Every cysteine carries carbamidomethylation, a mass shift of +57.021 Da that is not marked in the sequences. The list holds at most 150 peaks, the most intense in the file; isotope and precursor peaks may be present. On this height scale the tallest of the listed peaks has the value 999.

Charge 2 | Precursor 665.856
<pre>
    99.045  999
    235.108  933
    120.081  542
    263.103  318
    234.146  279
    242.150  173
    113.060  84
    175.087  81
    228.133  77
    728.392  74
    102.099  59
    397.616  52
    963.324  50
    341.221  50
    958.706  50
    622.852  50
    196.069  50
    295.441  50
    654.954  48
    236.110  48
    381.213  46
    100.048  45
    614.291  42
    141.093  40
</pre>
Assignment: DFLQVIFSFSK, 90%
Formula: C65H95N13O17 | Monoisotopic mass: 1329.6969 Da | Explained intensity: 60% | Backbone bonds with an ion: 4 of 10 | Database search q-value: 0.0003 | Species: Mus musculus | Neutral mass: 1329.697 Da
Peak labels:
immonium F	120.081
internal-QV	228.133
y2	234.146
a2	235.108
a2 iso1	236.110
internal-LQ	242.150
b2	263.103
internal-LQV	341.221
y3	381.213
y6	728.392

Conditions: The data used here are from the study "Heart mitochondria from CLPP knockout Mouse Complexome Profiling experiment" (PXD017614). This sample is of Mus musculus origin. Conditions of this sample: material: heart mitochondria; extract: digitonin, BN-PAGE gel slices. For digestion, trypsin was used. The mass spectrometer used for acquisition was Q Exactive. Processing: isotope clusters collapsed and converted to charge 1; other peaks left as measured.